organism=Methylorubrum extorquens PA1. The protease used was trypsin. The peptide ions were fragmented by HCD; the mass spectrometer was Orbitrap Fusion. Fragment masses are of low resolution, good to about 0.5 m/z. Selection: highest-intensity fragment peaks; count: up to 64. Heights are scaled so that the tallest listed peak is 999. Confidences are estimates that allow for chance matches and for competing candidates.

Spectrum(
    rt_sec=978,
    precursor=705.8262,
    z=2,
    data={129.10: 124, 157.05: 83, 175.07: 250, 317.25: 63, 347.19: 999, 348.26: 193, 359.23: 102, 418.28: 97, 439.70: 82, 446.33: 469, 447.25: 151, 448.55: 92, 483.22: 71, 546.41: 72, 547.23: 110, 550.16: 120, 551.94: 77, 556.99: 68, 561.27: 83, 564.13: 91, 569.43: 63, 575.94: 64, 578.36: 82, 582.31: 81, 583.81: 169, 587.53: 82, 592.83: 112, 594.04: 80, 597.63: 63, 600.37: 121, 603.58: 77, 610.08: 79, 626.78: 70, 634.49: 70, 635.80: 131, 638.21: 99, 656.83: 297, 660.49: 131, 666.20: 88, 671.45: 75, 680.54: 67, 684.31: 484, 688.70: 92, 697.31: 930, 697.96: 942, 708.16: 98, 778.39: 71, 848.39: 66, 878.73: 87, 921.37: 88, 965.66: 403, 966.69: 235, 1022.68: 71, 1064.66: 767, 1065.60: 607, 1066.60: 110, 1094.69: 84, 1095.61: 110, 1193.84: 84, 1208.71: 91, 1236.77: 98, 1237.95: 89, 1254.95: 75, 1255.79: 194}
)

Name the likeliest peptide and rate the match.
RC(cam)EPAYTADTAR
Confidence: 99%

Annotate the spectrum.
347.19  y(3)
697.31  prec-18^2
1064.66  b(9)
1065.60  b(9) iso1
446.33  b(3)
965.66  y(9)
175.07  y(1)
966.69  y(9) iso1
447.25  b(3) iso1
129.10  a(1)
1236.77  b(11)
418.28  a(3)
1208.71  a(11)
1237.95  b(11) iso1
878.73  b(7)
1094.69  y(10)
483.22  y(9)^2
634.49  y(6)
317.25  b(2)

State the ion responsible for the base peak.
The ion at m/z 347.19 is y(3), corresponding to the last 3 residues (TAR), charge 1+.

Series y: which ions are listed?
y1, y3, y6, y9 and y10.

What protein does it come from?
TatD family hydrolase (KEC54_23475, A0AAX3WCN9), residues 218 to 229.